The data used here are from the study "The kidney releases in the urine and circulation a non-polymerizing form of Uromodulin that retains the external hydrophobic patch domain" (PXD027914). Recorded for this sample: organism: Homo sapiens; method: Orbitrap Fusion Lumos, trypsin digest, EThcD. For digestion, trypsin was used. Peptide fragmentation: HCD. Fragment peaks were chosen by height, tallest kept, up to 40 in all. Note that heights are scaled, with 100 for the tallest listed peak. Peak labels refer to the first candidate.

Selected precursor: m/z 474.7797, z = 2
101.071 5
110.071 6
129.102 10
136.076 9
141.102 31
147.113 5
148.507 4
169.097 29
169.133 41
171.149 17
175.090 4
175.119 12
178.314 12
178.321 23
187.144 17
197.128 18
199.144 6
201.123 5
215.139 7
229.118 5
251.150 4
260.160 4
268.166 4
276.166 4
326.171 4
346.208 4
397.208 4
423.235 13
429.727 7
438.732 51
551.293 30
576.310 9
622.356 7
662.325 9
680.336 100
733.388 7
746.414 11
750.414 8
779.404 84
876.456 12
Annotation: y1+ = 147.11 | y3+ = 346.21 | y5+ = 622.36 | y6+ = 750.41 | b2+ = 199.14 | y1-H2O+ = 129.10 | y6-NH3+ = 733.39 | a2+ = 171.15 | imm. Q = 101.07 | imm. Y = 136.08
Ranked matches:
1. VVQYLAQK (fairly confident)
Theoretical neutral mass: 947.5440 Da
Precursor mass error: +0.9 ppm
Explained intensity: 12%
Bonds covered: 4 of 7
Observed mass: 947.545 Da
Order not shown by the fragments: Y4-L5, A6-Q7
Another precursor seems to contribute: APVEQFTR/2 at m/z 474.25, with b2+ = 169.10 | y1+ = 175.12 | b3+ = 268.17 | y2+ = 276.17 | b4+ = 397.21 | y3+ = 423.24 | y4+ = 551.29 | y5+ = 680.34 | y6+ = 779.40 | y7+ = 876.46